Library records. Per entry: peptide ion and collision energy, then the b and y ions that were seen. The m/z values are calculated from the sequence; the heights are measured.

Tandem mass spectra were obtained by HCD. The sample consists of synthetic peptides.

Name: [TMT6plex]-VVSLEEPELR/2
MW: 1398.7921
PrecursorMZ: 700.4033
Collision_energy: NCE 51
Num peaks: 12
175.119 999 y1
288.203 689 y2
329.239 779 b1
417.246 30 y3
428.307 460 b2
514.298 320 y4
515.339 679 b3
628.423 210 b4
643.341 40 y5
757.466 220 b5
886.508 40 b6
972.500 30 y8

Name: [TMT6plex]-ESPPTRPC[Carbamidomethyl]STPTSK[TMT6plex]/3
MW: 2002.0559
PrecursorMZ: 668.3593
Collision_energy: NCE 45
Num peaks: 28
359.213 749 b1
376.276 280 y1
446.245 999 b2
449.253 50 b6 2+
463.308 320 y2
497.780 10 b7 2+
543.298 90 b3
553.789 10 y8 2+
564.355 220 y3
577.795 10 b8 2+
621.311 20 b9 2+
631.840 10 y9 2+
640.350 20 b4
661.408 709 y4
671.835 20 b10 2+
730.890 30 y11 2+
741.398 150 b5
762.456 90 y5
779.416 90 y12 2+
822.932 90 y13 2+
849.488 100 y6
1009.519 50 y7
1106.571 170 y8
1154.583 30 b8
1241.615 20 b9
1342.662 20 b10
1460.773 20 y11
1627.795 20 b13

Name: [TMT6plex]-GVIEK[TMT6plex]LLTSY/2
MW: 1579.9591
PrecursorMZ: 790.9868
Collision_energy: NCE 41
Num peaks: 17
182.081 50 y1
269.113 80 y2
287.192 470 b1
386.260 749 b2
493.326 979 b5 2+
499.344 539 b3
549.868 999 b6 2+
606.410 659 b7 2+
628.387 889 b4
656.934 280 b8 2+
700.450 110 b9 2+
953.587 210 y6
985.645 80 b5
1082.630 130 y7
1098.729 50 b6
1195.714 110 y8
1294.782 30 y9

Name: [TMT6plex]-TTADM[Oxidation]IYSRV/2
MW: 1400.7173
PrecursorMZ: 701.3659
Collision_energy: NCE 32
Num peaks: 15
274.187 43 y2
331.218 261 b1
361.219 54 y3
432.266 87 b2
503.303 65 b3
524.283 54 y4
618.330 999 b4
637.367 54 y5
642.826 271 b9 2+
765.365 163 b5
784.402 261 y6
878.449 163 b6
899.429 22 y7
1041.512 33 b7
1071.514 65 y9

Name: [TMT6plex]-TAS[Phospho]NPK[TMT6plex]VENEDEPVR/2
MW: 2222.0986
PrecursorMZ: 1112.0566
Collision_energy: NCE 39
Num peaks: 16
175.119 400 y1
274.187 30 y2
331.218 260 b1
371.240 729 y3
402.255 190 b2
500.283 999 y4
615.310 150 y5
722.386 20 y10 2+
744.352 50 y6
770.912 240 y11 2+
827.934 80 y12 2+
858.395 190 y7
987.438 100 y8
1086.506 60 y9
1540.817 50 y11
1654.860 20 y12

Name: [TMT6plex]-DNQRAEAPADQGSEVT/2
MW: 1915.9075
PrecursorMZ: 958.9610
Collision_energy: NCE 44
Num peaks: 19
120.066 60 y1
219.134 50 y2
345.197 300 b1
459.240 110 b2
556.288 110 b8 2+
587.299 110 b3
591.807 90 b9 2+
649.320 999 b10 2+
713.350 110 b11 2+
741.860 170 b12 2+
743.400 50 b4
785.376 50 b13 2+
814.437 30 b5
849.898 20 b14 2+
903.405 10 y9
943.479 170 b6
1014.517 60 b7
1182.606 10 b9
1297.633 100 b10

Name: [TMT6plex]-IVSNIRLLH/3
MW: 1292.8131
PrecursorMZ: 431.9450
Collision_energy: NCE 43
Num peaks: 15
156.077 999 y1
269.161 80 y2
343.254 589 b1
382.245 30 y3
442.323 390 b2
456.795 689 b6 2+
513.337 70 b7 2+
529.355 250 b3
538.346 40 y4
643.398 460 b4
651.430 40 y5
756.482 220 b5
765.473 40 y6
852.505 110 y7
951.573 80 y8

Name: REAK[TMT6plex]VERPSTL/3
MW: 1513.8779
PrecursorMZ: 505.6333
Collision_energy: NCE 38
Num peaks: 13
132.102 116 y1
233.150 116 y2
286.151 46 b2
357.727 46 b4 2+
407.261 163 b5 2+
417.234 46 y4
471.782 302 b6 2+
549.833 93 b7 2+
573.336 116 y5
579.856 93 y8 2+
615.374 279 y9 2+
679.896 999 y10 2+
801.446 70 y7

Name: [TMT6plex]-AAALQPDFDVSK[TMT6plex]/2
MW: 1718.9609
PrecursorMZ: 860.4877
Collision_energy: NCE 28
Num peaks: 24
301.207 190 b1
372.244 220 b2
376.276 140 y1
443.282 390 b3
463.308 200 y2
518.779 20 y7 2+
556.366 470 b4
562.376 370 y3
582.809 10 y8 2+
677.403 70 y4
684.424 999 b5
781.477 20 b6
824.472 260 y5
896.504 170 b7
939.498 30 y6
1036.551 719 y7
1043.572 20 b8
1158.599 140 b9
1164.610 90 y8
1257.668 30 b10
1277.694 80 y9
1344.700 20 b11
1348.731 60 y10
1419.768 30 y11

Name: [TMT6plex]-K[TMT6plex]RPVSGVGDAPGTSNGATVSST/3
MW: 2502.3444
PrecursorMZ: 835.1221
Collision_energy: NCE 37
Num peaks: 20
120.066 20 y1
207.098 40 y2
294.130 20 y3
372.268 20 b2 2+
470.329 20 b4 2+
587.428 10 b1
591.890 30 b7 2+
620.401 10 b8 2+
677.914 999 b9 2+
713.433 649 b10 2+
761.959 30 b11 2+
790.470 190 b12 2+
840.994 190 b13 2+
884.510 110 b14 2+
941.531 110 b15 2+
970.042 160 b16 2+
1005.560 140 b17 2+
1056.084 60 b18 2+
1354.821 70 b9
1425.858 20 b10

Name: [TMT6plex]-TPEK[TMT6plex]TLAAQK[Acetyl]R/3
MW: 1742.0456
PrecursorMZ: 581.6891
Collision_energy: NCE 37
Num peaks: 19
175.119 490 y1
331.218 589 b1
345.224 50 y2
457.789 80 b4 2+
473.283 40 y3
508.313 190 b5 2+
544.320 130 y4
557.313 70 b3
564.855 230 b6 2+
593.877 210 y8 2+
600.374 360 b7 2+
615.357 200 y5
635.892 210 b8 2+
658.398 40 y9 2+
699.922 240 b9 2+
706.925 999 y10 2+
728.441 90 y6
784.974 150 b10 2+
829.489 80 y7